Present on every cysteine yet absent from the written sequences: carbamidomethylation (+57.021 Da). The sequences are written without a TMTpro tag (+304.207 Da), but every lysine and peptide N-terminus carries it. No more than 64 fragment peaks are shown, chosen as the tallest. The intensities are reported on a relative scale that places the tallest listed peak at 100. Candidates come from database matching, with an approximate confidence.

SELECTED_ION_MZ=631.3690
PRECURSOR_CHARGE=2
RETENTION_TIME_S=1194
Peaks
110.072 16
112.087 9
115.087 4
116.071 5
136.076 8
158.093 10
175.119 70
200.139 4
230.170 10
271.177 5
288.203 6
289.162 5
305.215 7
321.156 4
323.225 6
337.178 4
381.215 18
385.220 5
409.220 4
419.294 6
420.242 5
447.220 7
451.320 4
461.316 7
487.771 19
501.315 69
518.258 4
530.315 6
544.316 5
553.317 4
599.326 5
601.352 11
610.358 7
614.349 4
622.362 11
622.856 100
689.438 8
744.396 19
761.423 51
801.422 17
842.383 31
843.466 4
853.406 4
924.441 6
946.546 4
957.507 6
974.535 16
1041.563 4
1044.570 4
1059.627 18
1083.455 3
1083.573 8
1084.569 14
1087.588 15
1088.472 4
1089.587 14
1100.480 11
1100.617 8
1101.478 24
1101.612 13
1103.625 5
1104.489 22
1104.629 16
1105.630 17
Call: RGGADVNIR 98%
Molecular formula: C46[13C]7H93N17[15N]2O16 | Bonds covered: 5 of 8 | Protein: U1 small nuclear ribonucleoprotein 70 kDa (SNRNP70, P08621) | Location: 201-209 | Species: Homo sapiens | Precursor neutral mass: 1260.723 Da | Stretches of unproven order: G3-D5, V6-N7
Ion assignments: 112.087 is Imm-R-NH3, 158.093 is y1-NH3, 175.119 is y1, 271.177 is y2-NH3, 288.203 is y2, 305.215 is tag ion, 381.215 is b5++, 385.220 is y3-NH3, 461.316 is b1, 487.771 is b7++, 501.315 is y4, 544.316 is b8++, 622.362 is precursor-H2O++, 622.856 is precursor-NH3++, 744.396 is y7, 761.423 is b5, 801.422 is y8, 843.466 is b6-NH3, 946.546 is a7, 957.507 is b7-NH3, 974.535 is b7
Likely co-fragmented peptide: DTCTAAYR/2 at m/z 631.31, with 409.220 is y3, 842.383 is y7, 853.406 is b5, 924.441 is b6

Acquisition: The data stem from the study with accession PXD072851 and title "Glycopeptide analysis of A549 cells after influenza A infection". Sample conditions: organism: Homo sapiens; influenza A virus; strain: A549; material: cells; fraction: F14. The sample was digested using trypsin. Fragment ions were generated by HCD.